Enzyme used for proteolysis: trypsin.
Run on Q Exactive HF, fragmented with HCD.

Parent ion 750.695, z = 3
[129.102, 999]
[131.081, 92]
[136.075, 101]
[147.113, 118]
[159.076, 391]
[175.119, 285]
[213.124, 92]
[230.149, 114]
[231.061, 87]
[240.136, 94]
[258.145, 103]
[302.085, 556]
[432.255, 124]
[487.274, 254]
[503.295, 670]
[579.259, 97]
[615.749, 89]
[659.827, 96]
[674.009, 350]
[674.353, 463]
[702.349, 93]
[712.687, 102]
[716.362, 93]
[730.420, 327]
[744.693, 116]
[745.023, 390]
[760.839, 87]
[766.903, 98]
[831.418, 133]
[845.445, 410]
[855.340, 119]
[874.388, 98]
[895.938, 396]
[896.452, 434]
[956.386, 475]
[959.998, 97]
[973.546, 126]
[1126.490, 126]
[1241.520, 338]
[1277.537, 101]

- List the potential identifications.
  DDTKEETLSEEKDNIATGVR 0.99

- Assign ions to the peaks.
  175.119 → y1
230.149 → internal-TK
231.061 → b2
432.255 → y4
487.274 → y9 2+
503.295 → y5
659.827 → y12 2+
674.009 → y18 3+
716.362 → y13 2+
730.420 → y7
744.693 → parent-H2O 3+
745.023 → parent-NH3 3+
760.839 → b13 2+
766.903 → y14 2+
831.418 → y15 2+
845.445 → y8
874.388 → b15 2+
895.938 → y16 2+
959.998 → y17 2+
973.546 → y9
1277.537 → b11
Likely co-fragmented peptide: SAVDGLTEM(ox)SESEK/2 at m/z 749.83, with y1 147.113, b2 159.076, b3 258.145, y5 579.259, y7 855.340, y8 956.386, y10 1126.490, y11 1241.520